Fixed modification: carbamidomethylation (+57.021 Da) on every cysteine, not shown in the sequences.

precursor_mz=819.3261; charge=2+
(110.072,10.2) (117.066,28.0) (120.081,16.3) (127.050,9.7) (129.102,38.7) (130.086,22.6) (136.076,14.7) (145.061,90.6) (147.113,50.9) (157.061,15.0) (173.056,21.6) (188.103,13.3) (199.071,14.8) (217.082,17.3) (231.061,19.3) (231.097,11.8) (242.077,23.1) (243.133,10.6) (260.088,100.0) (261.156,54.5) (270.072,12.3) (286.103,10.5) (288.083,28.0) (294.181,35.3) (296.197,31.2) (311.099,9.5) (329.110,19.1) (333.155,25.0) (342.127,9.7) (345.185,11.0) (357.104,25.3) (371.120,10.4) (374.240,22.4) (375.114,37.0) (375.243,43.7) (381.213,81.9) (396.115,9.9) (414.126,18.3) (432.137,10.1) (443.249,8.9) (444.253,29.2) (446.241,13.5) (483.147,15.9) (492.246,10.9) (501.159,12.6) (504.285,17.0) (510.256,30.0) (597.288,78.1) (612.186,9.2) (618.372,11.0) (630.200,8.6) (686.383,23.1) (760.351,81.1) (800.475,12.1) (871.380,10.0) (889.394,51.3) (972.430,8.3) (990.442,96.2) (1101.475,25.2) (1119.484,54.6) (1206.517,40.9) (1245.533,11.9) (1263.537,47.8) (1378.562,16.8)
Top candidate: SGDDGSETEYSESFK
Probability correct: 99%
Modified residues: none; Theoretical neutral mass: 1636.6377 Da; Precursor mass error: -0.0 ppm; Explained intensity: 74%; Bonds covered: 13 of 14; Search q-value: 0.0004; Precursor neutral mass: 1636.638 Da
Identified fragments:
ion	m/z
b3	260.09
y8	990.44
b2	145.06
y3	381.21
y6	760.35
y5	597.29
y9	1119.48
y7	889.39
y1	147.11
y11	1263.54
y10	1206.52
y1-18	129.10
b4	375.11
y2	294.18
y4	510.26
int. GDD	288.08
a2	117.07
b4-18	357.10
y9-18	1101.48
b3-18	242.08
y1-17	130.09
int. GD	173.06
int. DD	231.06
b5-18	414.13
int. SE	217.08
y12	1378.56
immonium F	120.08
int. SE-18	199.07
immonium Y	136.08
b6-18	501.16
y11-18	1245.53
int. ET	231.10
y4-18	492.25
b5	432.14
y7-18	871.38
b2-18	127.05
b7-18	630.20
y8-18	972.43

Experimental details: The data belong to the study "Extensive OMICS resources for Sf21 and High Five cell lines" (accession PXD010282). Organisms in this study: Spodoptera frugiperda and Trichoplusia ni. The sample: strain: Sf21; material: cells; extract: tryptic peptides, high pH reversed-phase prefractionated; method: MaxQuant Andromeda peak list, HCD FTMS. The digesting enzyme was trypsin. Where isotope peaks gave a fragment's charge, it was converted to its singly charged m/z.